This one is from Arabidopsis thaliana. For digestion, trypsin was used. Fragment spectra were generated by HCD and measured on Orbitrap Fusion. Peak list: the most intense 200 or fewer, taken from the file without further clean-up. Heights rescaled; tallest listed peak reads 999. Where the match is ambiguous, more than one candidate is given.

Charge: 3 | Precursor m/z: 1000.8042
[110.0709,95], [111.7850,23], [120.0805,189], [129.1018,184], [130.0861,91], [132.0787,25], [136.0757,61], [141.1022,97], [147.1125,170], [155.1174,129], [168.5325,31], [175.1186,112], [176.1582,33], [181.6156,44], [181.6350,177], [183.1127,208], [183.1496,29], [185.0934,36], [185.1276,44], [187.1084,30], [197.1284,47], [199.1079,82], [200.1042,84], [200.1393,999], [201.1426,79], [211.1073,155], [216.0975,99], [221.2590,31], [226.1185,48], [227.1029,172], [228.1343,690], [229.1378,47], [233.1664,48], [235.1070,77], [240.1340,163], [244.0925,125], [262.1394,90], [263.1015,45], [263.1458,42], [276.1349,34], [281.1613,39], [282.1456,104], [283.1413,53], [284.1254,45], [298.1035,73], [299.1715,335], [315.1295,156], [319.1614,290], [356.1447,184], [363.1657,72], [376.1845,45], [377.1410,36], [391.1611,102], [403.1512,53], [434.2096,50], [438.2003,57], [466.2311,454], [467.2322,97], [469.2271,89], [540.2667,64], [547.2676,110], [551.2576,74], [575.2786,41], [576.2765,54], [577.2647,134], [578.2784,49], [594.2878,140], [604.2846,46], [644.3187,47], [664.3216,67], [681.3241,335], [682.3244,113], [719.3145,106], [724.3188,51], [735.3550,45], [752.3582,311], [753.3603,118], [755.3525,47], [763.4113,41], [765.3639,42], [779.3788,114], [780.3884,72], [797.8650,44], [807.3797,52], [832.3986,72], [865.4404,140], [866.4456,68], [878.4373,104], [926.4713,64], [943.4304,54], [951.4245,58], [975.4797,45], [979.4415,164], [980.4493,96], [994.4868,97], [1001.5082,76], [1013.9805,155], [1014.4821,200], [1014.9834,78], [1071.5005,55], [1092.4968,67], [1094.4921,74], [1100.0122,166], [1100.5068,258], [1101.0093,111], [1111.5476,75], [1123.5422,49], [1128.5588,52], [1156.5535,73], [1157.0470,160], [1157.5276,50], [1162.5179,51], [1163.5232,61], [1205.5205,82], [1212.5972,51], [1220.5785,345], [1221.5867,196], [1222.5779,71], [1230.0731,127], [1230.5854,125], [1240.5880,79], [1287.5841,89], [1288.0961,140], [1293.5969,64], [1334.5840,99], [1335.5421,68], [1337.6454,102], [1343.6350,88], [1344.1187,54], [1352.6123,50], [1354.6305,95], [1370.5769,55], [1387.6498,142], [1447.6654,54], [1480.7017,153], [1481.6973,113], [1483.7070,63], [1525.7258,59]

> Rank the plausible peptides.
  NLAQDFLGDFGARDPYPEEIASQFGDK: 99%

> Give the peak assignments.
120.0805 F immonium; 129.1018 y1-H2O; 130.0861 y1-NH3; 136.0757 Y immonium; 147.1125 y1; 185.1276 LA internal; 199.1079 PE-CO internal; 200.1042 AQ internal; 200.1393 a2; 201.1426 a2 13C; 211.1073 b2-NH3; 216.0975 SQ internal; 227.1029 PE internal; 228.1343 b2; 229.1378 b2 13C; 235.1070 DF-CO internal; 244.0925 QD internal; 262.1394 y2; 263.1015 DF internal; 276.1349 QF internal; 281.1613 b3-H2O; 282.1456 b3-NH3; 299.1715 b3; 315.1295 AQD internal; 319.1614 y3; 356.1447 PEE internal; 363.1657 SQF internal; 376.1845 DFL internal; 391.1611 QDF internal; 466.2311 y4; 467.2322 y4 13C; 469.2271 PEEI internal; 540.2667 PEEIA internal; 576.2765 y5-H2O; 577.2647 y5-NH3; 594.2878 y5; 681.3241 y6; 682.3244 y6 13C; 752.3582 y7; 753.3603 y7 13C; 865.4404 y8; 866.4456 y8 13C; 994.4868 y9; 1013.9805 y18²⁺; 1014.4821 y18²⁺ 13C; 1014.9834 y18²⁺ 13C2; 1071.5005 y19²⁺; 1100.0122 y20²⁺; 1100.5068 y20²⁺ 13C; 1101.0093 y20²⁺ 13C2; 1123.5422 y10; 1156.5535 y21²⁺; 1157.0470 y21²⁺ 13C; 1220.5785 y11; 1221.5867 y11 13C; 1230.0731 y22²⁺; 1230.5854 y22²⁺ 13C; 1287.5841 y23²⁺; 1288.0961 y23²⁺ 13C; 1480.7017 y13; 1481.6973 y13 13C

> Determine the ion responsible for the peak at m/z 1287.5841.
The annotation at m/z 1287.5841 is y23²⁺, which stands for the last 23 residues (DFLGDFGARDPYPEEIASQFGDK), charge 2+.